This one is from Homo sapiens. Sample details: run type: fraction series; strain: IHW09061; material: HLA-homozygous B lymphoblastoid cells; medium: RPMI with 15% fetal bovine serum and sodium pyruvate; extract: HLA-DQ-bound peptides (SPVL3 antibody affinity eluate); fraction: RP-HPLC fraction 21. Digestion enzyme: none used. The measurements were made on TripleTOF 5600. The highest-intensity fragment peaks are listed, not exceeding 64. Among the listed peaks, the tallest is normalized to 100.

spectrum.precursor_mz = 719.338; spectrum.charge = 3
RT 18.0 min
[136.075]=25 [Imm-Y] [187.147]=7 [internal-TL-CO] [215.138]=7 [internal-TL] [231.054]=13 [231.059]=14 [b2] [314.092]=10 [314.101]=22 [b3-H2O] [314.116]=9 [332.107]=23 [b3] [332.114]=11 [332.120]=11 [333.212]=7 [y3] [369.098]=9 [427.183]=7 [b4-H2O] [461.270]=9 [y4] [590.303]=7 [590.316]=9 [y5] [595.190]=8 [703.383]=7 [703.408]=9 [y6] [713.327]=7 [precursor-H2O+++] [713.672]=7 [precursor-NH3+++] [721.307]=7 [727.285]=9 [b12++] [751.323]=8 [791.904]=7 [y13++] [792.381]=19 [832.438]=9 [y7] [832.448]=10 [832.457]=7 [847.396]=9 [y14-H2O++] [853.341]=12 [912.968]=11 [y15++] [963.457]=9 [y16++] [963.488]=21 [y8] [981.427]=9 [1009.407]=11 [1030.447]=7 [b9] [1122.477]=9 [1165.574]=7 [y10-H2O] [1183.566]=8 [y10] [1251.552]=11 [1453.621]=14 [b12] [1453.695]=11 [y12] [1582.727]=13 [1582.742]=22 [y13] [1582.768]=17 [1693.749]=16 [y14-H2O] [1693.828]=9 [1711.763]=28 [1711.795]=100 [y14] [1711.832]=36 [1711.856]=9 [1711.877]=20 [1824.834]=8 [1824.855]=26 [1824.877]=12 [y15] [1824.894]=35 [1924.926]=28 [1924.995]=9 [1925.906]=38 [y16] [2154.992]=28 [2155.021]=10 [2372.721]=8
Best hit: DDTLEENRGYMEIEQSVK
Conf.: near certain, 99%
Other possibilities: none in contention
Mods: none; Calculated mass: 2154.9739 Da; Explained intensity: 50%; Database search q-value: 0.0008; Species: Homo sapiens; Residues whose order the peaks leave open: N7-R8, S16-K18